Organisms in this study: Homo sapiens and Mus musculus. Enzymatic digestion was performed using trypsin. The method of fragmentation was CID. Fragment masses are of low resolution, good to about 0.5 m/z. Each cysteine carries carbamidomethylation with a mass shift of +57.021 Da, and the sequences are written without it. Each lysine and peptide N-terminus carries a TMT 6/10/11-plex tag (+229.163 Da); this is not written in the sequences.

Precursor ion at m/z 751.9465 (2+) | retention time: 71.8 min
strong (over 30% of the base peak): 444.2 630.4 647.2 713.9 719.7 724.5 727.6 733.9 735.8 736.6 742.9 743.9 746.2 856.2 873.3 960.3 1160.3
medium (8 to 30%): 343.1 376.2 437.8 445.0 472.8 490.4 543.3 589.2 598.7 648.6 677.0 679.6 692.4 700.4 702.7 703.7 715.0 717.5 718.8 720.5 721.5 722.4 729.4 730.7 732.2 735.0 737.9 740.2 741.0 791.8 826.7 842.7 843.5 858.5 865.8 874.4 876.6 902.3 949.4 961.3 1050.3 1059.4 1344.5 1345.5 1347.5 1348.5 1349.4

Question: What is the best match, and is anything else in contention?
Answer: LTVSPEPSSK, very strong, 99%

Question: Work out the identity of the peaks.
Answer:
y1: 376.2
y4: 647.2
y6: 873.3
y7: 960.3
y8: 1059.4
y9: 1160.3
b1: 343.1
b2: 444.2
b3: 543.3
b4: 630.4
b6: 856.2
prec-H2O++: 742.9
y6 iso1: 874.4
y7 iso1: 961.3

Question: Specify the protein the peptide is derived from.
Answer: Protein naked cuticle homolog 2 (NKD2, Q969F2, Homo sapiens), residues 173 to 182; it is shared, with other genes numbering 1.

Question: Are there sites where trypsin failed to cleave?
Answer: Count: 0.

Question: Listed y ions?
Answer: y1, y4, y6, y7, y8 and y9.

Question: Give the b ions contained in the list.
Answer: b1, b2, b3, b4 and b6.